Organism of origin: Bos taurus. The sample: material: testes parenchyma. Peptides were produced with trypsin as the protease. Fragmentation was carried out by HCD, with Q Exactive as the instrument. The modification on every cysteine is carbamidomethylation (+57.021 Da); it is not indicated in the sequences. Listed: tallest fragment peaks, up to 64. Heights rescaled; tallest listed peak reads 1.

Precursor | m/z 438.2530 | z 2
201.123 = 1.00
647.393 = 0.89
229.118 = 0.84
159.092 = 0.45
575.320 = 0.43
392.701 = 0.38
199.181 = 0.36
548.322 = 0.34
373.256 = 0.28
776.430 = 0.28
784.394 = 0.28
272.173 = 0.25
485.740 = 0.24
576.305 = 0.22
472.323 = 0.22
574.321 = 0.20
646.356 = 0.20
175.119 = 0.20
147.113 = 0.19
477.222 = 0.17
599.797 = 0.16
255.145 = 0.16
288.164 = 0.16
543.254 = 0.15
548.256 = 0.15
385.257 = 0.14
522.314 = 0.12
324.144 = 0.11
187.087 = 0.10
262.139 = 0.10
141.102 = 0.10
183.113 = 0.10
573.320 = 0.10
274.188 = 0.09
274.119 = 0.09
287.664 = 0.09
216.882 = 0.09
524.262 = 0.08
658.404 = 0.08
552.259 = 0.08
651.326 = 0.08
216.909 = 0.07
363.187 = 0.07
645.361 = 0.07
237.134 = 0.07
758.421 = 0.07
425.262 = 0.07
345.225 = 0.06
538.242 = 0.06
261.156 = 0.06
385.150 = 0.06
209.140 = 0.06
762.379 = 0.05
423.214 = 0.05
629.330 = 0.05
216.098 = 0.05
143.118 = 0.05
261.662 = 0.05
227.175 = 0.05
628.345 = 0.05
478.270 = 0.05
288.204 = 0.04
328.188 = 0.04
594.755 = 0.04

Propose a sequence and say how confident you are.
VEVYLPR 95%

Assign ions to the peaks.
y1 at 175.12; a2 at 201.12; b2 at 229.12; y2-NH3 at 255.15; y2 at 272.17; b3 at 328.19; y3 at 385.26; y4 at 548.32; y5 at 647.39; y6-H2O at 758.42; y6 at 776.43